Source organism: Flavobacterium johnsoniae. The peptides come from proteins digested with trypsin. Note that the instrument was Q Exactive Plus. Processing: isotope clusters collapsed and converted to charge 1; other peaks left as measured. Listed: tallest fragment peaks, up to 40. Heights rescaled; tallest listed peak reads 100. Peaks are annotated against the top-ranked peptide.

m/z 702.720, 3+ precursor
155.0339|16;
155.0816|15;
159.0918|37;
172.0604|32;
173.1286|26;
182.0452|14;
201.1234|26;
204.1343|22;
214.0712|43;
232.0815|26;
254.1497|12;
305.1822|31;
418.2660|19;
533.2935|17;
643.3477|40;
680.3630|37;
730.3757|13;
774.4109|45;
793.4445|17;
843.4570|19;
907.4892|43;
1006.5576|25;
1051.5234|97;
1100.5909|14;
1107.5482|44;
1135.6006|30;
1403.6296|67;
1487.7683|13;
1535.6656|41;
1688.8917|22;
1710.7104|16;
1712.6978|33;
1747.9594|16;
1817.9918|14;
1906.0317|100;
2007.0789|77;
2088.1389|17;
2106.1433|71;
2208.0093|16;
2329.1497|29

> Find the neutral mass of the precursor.
M = (m/z − 1.00728) × 3 = 2105.138 Da.

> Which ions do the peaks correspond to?
204.1343,y2 +GK
305.1822,y3 +T
418.2660,y4 +I
533.2935,y5 +D
680.3630,y6 +F
793.4445,y7 +I
907.4892,y8 +N
1006.5576,y9 +V
1135.6006,y10 +E
1747.9594,y15
1906.0317,y17 +SA
2007.0789,y18 +T
201.1234,b2 +VT
730.3757,b7
843.4570,b8 +I
1100.5909,b10 +KE
1688.8917,b15
173.1286,a2
2106.1433,precursor

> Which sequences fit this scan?
VTSAKENIKEVNIFDITGK (confidence 99%)

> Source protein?
RemA (remA, A5FLS4), residues 1374 to 1392 (not unique: other genes encoding it, 1).